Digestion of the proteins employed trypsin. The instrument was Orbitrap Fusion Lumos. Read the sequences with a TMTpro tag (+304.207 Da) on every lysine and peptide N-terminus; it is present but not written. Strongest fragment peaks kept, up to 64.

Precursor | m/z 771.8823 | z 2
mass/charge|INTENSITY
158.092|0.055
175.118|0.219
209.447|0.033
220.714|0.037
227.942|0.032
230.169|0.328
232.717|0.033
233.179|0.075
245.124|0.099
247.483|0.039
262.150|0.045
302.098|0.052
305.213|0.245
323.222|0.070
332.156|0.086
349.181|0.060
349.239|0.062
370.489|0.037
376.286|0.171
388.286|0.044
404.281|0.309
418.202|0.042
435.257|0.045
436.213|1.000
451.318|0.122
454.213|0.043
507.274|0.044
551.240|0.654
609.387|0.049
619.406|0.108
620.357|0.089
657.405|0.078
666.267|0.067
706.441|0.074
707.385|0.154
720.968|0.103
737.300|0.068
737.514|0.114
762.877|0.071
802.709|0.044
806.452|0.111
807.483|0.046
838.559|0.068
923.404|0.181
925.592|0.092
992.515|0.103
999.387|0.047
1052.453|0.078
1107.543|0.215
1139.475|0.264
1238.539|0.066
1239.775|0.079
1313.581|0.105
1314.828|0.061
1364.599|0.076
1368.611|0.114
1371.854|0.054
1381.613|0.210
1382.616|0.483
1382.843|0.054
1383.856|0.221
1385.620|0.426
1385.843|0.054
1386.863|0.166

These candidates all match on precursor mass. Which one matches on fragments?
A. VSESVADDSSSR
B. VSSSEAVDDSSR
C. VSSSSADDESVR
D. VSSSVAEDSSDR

Option: A; peptide: VSESVADDSSSR. Matched b and y ion counts: 16 for A, 6 for B, 4 for C and 4 for D.

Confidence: 99%
Ions assigned: 158.092 y1-NH3, 175.118 y1, 245.124 y2-NH3, 262.150 y2, 302.098 internal-ADD, 305.213 intact tag, 332.156 y3-NH3, 349.181 y3, 376.286 a1, 404.281 b1, 418.202 y4-H2O, 436.213 y4, 551.240 y5, 620.357 b3, 666.267 y6, 707.385 b4, 737.300 y7, 762.877 p-H2O²⁺, 806.452 b5, 923.404 y9, 992.515 b7, 1052.453 y10, 1107.543 b8, 1139.475 y11